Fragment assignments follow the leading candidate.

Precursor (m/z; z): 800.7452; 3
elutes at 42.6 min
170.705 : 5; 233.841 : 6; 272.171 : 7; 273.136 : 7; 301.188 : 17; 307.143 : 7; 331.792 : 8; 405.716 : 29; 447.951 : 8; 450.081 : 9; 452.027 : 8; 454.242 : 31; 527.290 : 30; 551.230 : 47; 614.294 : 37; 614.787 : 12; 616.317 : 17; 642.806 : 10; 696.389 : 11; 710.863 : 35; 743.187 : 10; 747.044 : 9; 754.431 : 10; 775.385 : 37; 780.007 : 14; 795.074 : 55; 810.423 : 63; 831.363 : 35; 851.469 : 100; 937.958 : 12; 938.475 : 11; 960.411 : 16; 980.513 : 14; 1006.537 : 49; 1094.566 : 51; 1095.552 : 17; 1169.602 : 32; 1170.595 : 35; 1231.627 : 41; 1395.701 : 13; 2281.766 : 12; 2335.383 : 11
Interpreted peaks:
* 527.29 = y5
* 754.43 = y7
* 851.47 = y8
* 980.51 = y9
* 1094.57 = y10
* 1231.63 = y11
* 616.32 = y11^2
* 696.39 = b7
* 810.42 = b8
* 405.72 = b8^2
* 454.24 = b9^2
* 1006.54 = b10
* 1169.60 = b11
* 710.86 = b13^2
* 775.39 = b14^2
* 795.07 = precursor-17^3
* 1170.60 = b11 M+1
Peptide: RPAGSVQNPVYHNQ[Deamidated]PLNPAPSR (confidence 90%)
Molecular formula: C104H162N34O32
Monoisotopic mass: 2399.2094 Da
Protein match: Epidermal growth factor receptor (EGFR, P00533)
Location: 1100-1121
Species: Homo sapiens
Observed mass: 2399.214 Da

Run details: Taxon: Homo sapiens. The protein sample was treated with trypsin for digestion. Fragmentation used: HCD.